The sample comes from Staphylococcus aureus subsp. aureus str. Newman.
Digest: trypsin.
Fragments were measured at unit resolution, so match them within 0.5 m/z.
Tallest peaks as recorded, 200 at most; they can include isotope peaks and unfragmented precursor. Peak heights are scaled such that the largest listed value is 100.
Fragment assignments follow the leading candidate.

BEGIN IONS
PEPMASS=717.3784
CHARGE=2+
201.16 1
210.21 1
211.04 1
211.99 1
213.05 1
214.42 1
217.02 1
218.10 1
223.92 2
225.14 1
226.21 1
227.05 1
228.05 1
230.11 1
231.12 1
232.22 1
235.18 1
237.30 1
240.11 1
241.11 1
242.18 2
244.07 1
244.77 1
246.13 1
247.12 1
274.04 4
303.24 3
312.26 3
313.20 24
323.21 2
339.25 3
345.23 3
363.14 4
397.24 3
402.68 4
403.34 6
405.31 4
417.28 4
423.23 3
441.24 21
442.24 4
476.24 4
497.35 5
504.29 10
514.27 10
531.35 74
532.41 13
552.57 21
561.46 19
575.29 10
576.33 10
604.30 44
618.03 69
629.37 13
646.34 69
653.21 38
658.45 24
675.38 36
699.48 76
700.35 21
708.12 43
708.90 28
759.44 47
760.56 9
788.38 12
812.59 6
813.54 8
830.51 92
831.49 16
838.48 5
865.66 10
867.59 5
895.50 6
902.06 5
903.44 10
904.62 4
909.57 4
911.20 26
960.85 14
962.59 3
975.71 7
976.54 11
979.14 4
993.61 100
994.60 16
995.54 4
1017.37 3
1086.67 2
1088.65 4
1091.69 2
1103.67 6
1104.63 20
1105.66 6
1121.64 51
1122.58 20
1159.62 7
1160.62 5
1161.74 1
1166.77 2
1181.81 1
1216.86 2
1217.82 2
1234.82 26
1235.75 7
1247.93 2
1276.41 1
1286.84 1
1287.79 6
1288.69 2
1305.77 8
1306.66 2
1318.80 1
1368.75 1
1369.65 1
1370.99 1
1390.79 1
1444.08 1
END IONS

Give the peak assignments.
303.24: y2+ +RK; 417.28: y3+ +N; 531.35: y4+ +N; 646.34: y5+ +D; 759.44: y6+ +I; 830.51: y7+ +A; 993.61: y8+ +Y; 497.35: y8++; 1121.64: y9+ +Q; 561.46: y9++; 1234.82: y10+ +I; 618.03: y10++; 1305.77: y11+ +A; 653.21: y11++; 313.20: b3+ +(cam)-AAI; 441.24: b4+ +Q; 604.30: b5+ +Y; 675.38: b6+ +A; 788.38: b7+ +I; 903.44: b8+ +D; 514.27: y4-NH3+; 629.37: y5-NH3+; 812.59: y7-H2O+; 813.54: y7-NH3+; 976.54: y8-NH3+; 1104.63: y9-NH3+; 423.23: b4-H2O+; 576.33: a5+; 708.12: precursor-H2O++; 442.24: b4+ M+1; 532.41: y4+ M+1; 760.56: y6+ M+1; 831.49: y7+ M+1; 904.62: b8+ M+1; 994.60: y8+ M+1; 1105.66: y9-NH3+ M+1; 1122.58: y9+ M+1; 1235.75: y10+ M+1; 1306.66: y11+ M+1

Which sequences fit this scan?
(cam)-AAIQYAIDNNRK
ID confidence: 0.90

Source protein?
Isocitrate dehydrogenase [NADP] (icd, P65099), residues 202 to 213.

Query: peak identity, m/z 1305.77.
The peak at m/z 1305.77 is the ion y11+, which here means the last 11 residues (AIQYAIDNNRK), charge 1+.

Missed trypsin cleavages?
Count: 1. Location: after R11.

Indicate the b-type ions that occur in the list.
b3, b4, b5, b6, b7 and b8.